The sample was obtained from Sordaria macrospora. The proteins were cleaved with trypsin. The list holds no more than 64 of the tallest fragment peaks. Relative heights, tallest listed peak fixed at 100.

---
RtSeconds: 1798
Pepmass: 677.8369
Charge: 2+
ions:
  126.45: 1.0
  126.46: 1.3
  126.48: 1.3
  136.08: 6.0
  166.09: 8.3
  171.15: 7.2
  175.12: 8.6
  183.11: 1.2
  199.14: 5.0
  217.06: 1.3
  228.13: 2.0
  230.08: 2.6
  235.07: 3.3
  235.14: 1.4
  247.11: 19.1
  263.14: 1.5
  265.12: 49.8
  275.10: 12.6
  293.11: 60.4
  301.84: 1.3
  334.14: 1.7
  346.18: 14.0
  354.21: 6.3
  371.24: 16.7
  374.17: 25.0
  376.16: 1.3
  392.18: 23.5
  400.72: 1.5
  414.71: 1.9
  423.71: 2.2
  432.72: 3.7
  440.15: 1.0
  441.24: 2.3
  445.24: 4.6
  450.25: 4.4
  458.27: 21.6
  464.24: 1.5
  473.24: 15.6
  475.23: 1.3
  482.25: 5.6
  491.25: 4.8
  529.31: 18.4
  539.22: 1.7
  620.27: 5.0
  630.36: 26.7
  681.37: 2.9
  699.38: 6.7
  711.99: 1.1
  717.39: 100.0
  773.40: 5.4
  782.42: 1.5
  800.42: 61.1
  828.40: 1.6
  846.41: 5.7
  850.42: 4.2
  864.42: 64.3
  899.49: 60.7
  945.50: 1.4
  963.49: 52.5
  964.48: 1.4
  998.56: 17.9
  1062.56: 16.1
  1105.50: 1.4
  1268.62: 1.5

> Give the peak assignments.
175.12 y1+ +R; 371.24 y3+ +PV; 458.27 y4+ +S; 529.31 y5+ +A; 630.36 y6+ +T; 717.39 y7+ +S; 864.42 y8+ +M[Oxidation]; 432.72 y8++; 963.49 y9+ +V; 482.25 y9++; 1062.56 y10+ +V; 293.11 b2+ +EY; 392.18 b3+ +V; 491.25 b4+ +V; 354.21 y3-NH3+; 441.24 y4-NH3+; 699.38 y7-H2O+; 800.42 y8-CH4SO+; 846.41 y8-H2O+; 400.72 y8-CH4SO++; 423.71 y8-H2O++; 899.49 y9-CH4SO+; 450.25 y9-CH4SO++; 998.56 y10-CH4SO+; 275.10 b2-H2O+; 374.17 b3-H2O+; 473.24 b4-H2O+; 620.27 b5-H2O+; 265.12 a2+; 171.15 int. VV-CO; 199.14 int. VV; 217.06 int. M[Oxidation]S-H2O; 235.07 int. M[Oxidation]S; 235.14 int. YV-CO; 247.11 int. VM[Oxidation]; 263.14 int. YV; 334.14 int. VM[Oxidation]S; 346.18 int. VVM[Oxidation]; 136.08 immonium Y

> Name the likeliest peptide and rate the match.
EYVVM[Oxidation]STASPVR (high, 99%)

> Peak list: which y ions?
y1, y3, y4, y5, y6, y7, y8, y9 and y10.

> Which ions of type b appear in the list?
b2, b3 and b4.

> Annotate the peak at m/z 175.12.
For m/z 175.12, the assignment is y1+: the last residue (R), charge 1+.